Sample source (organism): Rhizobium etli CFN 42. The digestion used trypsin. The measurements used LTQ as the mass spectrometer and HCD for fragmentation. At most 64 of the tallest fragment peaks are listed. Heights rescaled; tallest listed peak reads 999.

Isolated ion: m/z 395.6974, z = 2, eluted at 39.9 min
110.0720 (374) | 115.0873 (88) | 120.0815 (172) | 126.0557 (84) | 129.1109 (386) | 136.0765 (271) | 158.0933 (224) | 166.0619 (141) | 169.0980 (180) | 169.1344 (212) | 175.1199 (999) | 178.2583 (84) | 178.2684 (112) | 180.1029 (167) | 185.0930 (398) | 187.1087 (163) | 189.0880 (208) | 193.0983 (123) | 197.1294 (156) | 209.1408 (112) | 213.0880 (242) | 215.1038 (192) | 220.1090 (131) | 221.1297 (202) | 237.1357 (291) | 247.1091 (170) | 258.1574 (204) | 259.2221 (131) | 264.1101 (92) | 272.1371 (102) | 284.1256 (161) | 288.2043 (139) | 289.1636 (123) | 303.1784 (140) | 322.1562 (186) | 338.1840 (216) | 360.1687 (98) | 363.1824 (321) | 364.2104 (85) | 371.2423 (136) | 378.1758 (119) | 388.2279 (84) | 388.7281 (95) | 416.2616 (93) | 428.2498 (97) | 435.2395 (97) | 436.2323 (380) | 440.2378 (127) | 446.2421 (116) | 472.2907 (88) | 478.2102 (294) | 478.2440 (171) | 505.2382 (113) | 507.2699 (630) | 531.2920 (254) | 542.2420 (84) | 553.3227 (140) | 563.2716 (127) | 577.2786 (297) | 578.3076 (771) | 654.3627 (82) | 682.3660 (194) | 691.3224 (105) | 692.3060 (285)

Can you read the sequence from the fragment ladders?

The precursor at m/z 395.6974, charge 2+, has a neutral mass of 789.380 Da.

y ions, from the C-terminus, starting at water plus a proton (19.018):
y1 175.1199: +156.1021 = R
y2 289.1636: +114.0437 = N
y3 436.2323: +147.0687 = F
y4 507.2699: +71.0376 = A
y5 578.3076: +71.0377 = A
MH+ minus the last y ion: 212.08 = possibly D + P (order not shown)

For the b series, read from the N-terminus and start from a proton (1.007):
b2 213.0880: +212.0807 = possibly D + P (order not shown)
b3 284.1256: +71.0376 = A

Putting the steps together: [gap 212.0807]AAFNR. This is not a full sequence.

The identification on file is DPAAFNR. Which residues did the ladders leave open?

212.0807: DP, 212.080 by calculation
Its calculated mass is 789.377 Da, and the precursor gives 789.380.

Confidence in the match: very high
Ions assigned: 175.12 = y1 | 289.16 = y2 | 436.23 = y3 | 507.27 = y4 | 578.31 = y5 | 338.18 = y6^2 | 213.09 = b2 | 284.13 = b3 | 158.09 = y1-17 | 272.14 = y2-17 | 185.09 = a2 | 120.08 = immonium F